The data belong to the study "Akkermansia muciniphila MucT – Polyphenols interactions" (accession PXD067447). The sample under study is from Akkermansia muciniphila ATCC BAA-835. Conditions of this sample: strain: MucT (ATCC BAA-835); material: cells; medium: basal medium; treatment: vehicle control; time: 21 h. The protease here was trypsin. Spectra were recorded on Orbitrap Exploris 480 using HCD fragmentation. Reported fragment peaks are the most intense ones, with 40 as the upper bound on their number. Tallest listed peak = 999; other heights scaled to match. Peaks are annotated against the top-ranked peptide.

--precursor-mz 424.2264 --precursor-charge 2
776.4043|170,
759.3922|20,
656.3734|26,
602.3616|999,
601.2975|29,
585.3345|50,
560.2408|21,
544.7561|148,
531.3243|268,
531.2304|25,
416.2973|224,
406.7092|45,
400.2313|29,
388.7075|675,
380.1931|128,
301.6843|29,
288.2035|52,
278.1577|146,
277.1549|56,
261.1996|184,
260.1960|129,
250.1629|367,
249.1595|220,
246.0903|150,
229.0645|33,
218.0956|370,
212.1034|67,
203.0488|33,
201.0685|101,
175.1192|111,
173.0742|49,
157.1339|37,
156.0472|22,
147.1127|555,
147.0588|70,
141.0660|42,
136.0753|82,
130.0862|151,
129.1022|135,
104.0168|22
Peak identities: 175.12: y1 +R, 288.20: y2 +L, 416.30: y3 +K, 531.32: y4 +D, 602.36: y5 +A, 301.68: y5^2+, 776.40: y6 +C[+71.0371], 388.71: y6^2+, 246.09: b2 +AC[+71.0371], 585.33: y5-NH3, 380.19: y6-NH3^2+, 218.10: a2
Proposed sequence: AC[+71.0371]ADKLR [strong, 90%]
Calculated mass: 846.4382 Da
Mass error: +0.1 ppm
Bonds covered: 6 of 6
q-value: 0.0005
Source protein: NAD-dependent epimerase/dehydratase (Amuc_0029, B2UL87)
Organism: Akkermansia muciniphila